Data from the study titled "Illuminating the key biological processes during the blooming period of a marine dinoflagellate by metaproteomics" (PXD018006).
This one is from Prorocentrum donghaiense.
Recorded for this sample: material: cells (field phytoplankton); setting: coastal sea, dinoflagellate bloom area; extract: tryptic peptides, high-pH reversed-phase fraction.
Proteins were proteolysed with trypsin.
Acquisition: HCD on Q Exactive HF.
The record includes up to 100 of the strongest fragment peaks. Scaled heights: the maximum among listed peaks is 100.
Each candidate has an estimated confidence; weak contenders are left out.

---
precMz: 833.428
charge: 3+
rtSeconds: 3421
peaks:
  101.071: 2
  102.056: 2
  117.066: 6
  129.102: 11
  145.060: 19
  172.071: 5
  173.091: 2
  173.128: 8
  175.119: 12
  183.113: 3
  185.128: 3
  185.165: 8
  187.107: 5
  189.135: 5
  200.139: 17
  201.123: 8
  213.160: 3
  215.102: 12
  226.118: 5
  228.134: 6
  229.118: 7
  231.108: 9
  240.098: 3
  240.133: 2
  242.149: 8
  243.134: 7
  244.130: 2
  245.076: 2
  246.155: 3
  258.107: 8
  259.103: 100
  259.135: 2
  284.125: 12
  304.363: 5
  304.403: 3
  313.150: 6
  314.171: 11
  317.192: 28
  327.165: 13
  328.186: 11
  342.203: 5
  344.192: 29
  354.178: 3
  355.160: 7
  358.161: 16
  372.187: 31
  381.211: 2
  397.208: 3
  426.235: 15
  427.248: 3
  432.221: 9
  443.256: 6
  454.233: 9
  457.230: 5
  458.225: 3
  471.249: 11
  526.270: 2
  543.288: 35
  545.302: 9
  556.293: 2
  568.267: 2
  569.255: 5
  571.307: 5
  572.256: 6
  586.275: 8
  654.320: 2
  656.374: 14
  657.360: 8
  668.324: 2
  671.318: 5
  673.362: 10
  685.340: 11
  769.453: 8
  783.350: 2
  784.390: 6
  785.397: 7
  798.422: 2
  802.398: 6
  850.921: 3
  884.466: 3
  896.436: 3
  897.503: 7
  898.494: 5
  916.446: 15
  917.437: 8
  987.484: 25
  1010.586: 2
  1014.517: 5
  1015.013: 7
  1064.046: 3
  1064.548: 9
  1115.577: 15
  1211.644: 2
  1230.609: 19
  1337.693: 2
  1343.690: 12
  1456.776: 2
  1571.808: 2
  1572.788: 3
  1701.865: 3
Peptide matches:
- SGNIVDVLEDLLDKANEQLDAAR (prob. 99%)
Mods: none
Chemical formula: C105H176N30O40
Intensity explained: 70%
Cleavages seen: 21 of 22
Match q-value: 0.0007
Observed mass: 2497.262 Da
Stretches of unproven order: S1-G2
Assigned peaks:
101.071	imm. Q
102.056	imm. E
117.066	a(2)
145.060	b(2)
172.071	int(GN)
175.119	y(1)
185.165	int(IV-CO)
187.107	int(VD-CO)
200.139	int(KA)
201.123	int(DL-CO)
213.160	int(IV)
215.102	int(VD)
228.134	int(NI)
229.118	int(DL)
231.108	a(3)
240.098	int(EQ-H2O)
242.149	int(QL)
243.134	int(LE)
244.130	int(DK)
245.076	int(ED)
246.155	y(2)
258.107	int(EQ)
259.103	b(3)
314.171	int(VDV)
317.192	y(3)
328.186	int(IVD)
342.203	int(VLE)
344.192	a(4)
354.178	b(4)-H2O
355.160	b(4)-NH3
358.161	int(LED)
372.187	b(4)
432.221	y(4)
454.233	b(5)-NH3
457.230	int(DVLE)
471.249	b(5)
545.302	y(5)
568.267	b(6)-H2O
569.255	b(6)-NH3
586.275	b(6)
668.324	b(7)-NH3
673.362	y(6)
685.340	b(7)
784.390	y(7)-H2O
802.398	y(7)
850.921	y(15)++
916.446	y(8)
987.484	y(9)
1014.517	y(18)++
1015.013	y(18)++ M+1
1064.046	y(19)++
1115.577	y(10)
1230.609	y(11)
1343.690	y(12)
1456.776	y(13)
1571.808	y(14)